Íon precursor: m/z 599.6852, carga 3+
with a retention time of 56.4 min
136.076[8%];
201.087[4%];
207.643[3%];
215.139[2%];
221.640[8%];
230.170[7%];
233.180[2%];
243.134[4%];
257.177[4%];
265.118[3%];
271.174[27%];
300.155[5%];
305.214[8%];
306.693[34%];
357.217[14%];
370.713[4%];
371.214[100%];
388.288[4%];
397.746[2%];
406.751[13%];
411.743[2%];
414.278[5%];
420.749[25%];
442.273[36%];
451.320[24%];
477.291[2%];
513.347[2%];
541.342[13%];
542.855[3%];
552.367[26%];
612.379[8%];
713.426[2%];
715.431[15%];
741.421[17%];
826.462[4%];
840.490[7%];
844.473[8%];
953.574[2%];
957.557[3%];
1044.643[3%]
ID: [TMTpro]-HVAEVLEYTK[TMTpro]
Probability: 0.99
Other candidates: none
Formula: C70[13C]14H135N15[15N]4O23 | Calculated monoisotopic mass: 1796.0329 Da | Precursor error: +0.5 ppm | Share of listed intensity explained: 87% | Bond coverage: 9 of 9 | From protein: Eukaryotic translation initiation factor 2 subunit 1 (Eif2s1, P68101) | Organism: Rattus norvegicus | Measured neutral mass: 1796.034 Da | Residues the ladder does not order: none
Labelled peaks:
136.076[8%] (Imm-Y);
201.087[4%] (int(AE));
207.643[3%] (none);
215.139[2%] (int(LE-CO));
221.640[8%] (b1²⁺);
230.170[7%] (none);
233.180[2%] (none);
243.134[4%] (int(LE));
257.177[4%] (none);
265.118[3%] (int(YT));
271.174[27%] (b2²⁺);
300.155[5%] (int(VAE));
305.214[8%] (whole tag);
306.693[34%] (b3²⁺);
357.217[14%] (none);
370.713[4%] (none);
371.214[100%] (b4²⁺);
388.288[4%] (none);
397.746[2%] (none);
406.751[13%] (none);
411.743[2%] (b5-H2O²⁺);
414.278[5%] (a1);
420.749[25%] (b5²⁺);
442.273[36%] (b1);
451.320[24%] (y1);
477.291[2%] (b6²⁺);
513.347[2%] (a2);
541.342[13%] (b2);
542.855[3%] (none);
552.367[26%] (y2);
612.379[8%] (b3);
713.426[2%] (a4);
715.431[15%] (y3);
741.421[17%] (b4);
826.462[4%] (y4-H2O);
840.490[7%] (b5);
844.473[8%] (y4);
953.574[2%] (b6);
957.557[3%] (y5);
1044.643[3%] (none)

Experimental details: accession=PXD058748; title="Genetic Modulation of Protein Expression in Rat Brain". Sample origin: Rattus norvegicus. Recorded for this sample: material: whole brain. The peptides come from proteins digested with trypsin. The mass spectrometer used was Orbitrap Fusion, with HCD as the fragmentation method.